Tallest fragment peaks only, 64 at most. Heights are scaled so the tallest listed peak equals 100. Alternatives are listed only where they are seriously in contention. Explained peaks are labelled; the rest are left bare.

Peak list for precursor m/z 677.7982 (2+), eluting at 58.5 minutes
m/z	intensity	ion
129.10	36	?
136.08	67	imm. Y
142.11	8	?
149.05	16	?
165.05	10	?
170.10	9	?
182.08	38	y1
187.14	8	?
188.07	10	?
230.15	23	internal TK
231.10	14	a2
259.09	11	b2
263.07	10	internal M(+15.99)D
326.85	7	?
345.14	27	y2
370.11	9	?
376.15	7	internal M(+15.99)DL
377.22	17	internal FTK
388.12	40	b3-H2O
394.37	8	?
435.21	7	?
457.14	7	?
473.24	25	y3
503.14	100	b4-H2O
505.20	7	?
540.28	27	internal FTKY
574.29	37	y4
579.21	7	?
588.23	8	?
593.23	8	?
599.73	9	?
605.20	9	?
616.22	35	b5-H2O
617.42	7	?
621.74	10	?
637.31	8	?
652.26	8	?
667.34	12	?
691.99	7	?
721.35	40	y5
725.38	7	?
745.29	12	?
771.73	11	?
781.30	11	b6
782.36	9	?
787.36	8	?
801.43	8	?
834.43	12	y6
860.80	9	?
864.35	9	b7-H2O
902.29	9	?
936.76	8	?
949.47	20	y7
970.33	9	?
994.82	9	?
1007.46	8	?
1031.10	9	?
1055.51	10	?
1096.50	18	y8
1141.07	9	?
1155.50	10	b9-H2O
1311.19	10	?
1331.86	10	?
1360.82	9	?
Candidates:
- EEM(+15.99)DLFTKYY: 0.99
Modified residues: oxidation on M3; Molecular formula: C62H87N11O21S; Error: +1.5 ppm; Matched intensity: 60%; Bond coverage: 8 of 9; Source protein: Serine/threonine-protein phosphatase 2A regulatory subunit B'' subunit gamma (PPP2R3C, Q969Q6); Position in protein: 30-39; Protein's organism: Homo sapiens; Neutral mass: 1353.582 Da; Residues the ladder does not order: none

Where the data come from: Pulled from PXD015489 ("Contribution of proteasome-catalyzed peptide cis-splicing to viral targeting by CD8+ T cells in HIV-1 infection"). Sample source (organism): Homo sapiens. Conditions of this sample: strain: C8166; material: T cell line cells; treatment: HIV-1 IIIB infection; extract: HLA class I-bound peptides (W6/32 immunoprecipitation). Data were acquired on peptides that had not been treated with a protease. Acquisition was done on Orbitrap Fusion Lumos.